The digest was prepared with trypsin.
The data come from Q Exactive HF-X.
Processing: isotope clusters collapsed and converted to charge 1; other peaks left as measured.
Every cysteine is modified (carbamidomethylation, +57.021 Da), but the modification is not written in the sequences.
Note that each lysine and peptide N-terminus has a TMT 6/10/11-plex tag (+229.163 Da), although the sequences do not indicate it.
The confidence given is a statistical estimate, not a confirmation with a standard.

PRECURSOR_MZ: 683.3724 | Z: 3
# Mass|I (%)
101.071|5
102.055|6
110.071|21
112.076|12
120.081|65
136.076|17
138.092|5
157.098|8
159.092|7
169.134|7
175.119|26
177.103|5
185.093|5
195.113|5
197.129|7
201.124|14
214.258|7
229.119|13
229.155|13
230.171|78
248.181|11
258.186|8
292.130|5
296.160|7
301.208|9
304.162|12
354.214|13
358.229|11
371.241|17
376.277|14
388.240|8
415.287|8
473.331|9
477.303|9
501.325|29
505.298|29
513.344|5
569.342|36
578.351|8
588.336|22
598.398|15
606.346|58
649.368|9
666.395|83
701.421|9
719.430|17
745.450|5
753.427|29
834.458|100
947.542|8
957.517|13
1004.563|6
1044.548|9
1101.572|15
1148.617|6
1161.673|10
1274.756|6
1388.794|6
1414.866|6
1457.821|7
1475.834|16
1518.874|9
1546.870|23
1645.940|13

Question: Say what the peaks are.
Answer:
120.081: Imm-F
157.098: internal-SP-CO
169.134: internal-PV-CO
175.119: y1+
185.093: internal-SP
195.113: internal-PP
197.129: internal-PV
201.124: internal-ID-CO
229.119: internal-ID
230.171: cleaved tag
292.130: internal-SGF
296.160: internal-PPT
301.208: b1+
354.214: y3-NH3+
358.229: b2+
371.241: y3+
477.303: a3+
505.298: b3+
569.342: y5+
578.351: a4+
588.336: b4-H2O+
606.346: b4+
649.368: y6-NH3+
666.395: y6+
701.421: b5-H2O+
719.430: b5+
753.427: y7+
834.458: b6+
947.542: b7+
957.517: y9+
1004.563: b8+
1044.548: y10+
1101.572: y11+
1148.617: b10+

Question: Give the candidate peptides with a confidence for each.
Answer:
1. AGFTIDLGSGFSPPTPVR (prob. 0.99)

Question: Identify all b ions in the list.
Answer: b1, b2, b3, b4, b5, b6, b7, b8 and b10.

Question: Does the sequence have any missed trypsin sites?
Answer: Count: 0.

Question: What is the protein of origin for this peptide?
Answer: Armadillo repeat-containing X-linked protein 2 (ARMCX2, Q7L311), residues 59 to 76.